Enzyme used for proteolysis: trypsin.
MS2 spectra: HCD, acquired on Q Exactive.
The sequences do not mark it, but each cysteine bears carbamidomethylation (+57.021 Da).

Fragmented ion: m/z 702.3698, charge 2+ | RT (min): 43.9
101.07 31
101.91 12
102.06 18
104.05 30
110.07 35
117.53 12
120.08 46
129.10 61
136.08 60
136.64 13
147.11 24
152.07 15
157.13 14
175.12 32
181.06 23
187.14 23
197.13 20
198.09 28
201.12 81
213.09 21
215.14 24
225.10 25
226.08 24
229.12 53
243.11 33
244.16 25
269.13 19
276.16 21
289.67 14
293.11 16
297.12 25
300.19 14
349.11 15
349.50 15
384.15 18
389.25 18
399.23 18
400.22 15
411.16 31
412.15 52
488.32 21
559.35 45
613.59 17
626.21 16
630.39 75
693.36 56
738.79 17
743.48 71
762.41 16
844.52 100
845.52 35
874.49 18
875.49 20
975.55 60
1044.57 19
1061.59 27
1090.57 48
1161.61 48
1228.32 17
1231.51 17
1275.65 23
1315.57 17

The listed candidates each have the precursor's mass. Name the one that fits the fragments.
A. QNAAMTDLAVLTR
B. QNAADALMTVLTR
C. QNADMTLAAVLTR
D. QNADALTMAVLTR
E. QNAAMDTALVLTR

(C)
How many b and y ions does each candidate match? 9 for A, 8 for B, 13 for C, 10 for D and 8 for E.

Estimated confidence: 99%
Interpreted peaks:
* 101.07 = a1
* 104.05 = immonium M
* 175.12 = y1
* 187.14 = TL-CO internal
* 197.13 = TL-H2O internal
* 215.14 = TL internal
* 225.10 = b2-H2O
* 226.08 = b2-NH3
* 243.11 = b2
* 276.16 = y2
* 297.12 = b3-NH3
* 389.25 = y3
* 411.16 = b4-H2O
* 412.15 = b4-NH3
* 488.32 = y4
* 559.35 = y5
* 630.39 = y6
* 693.36 = parent-H2O++
* 743.48 = y7
* 844.52 = y8
* 975.55 = y9
* 1090.57 = y10
* 1161.61 = y11
* 1275.65 = y12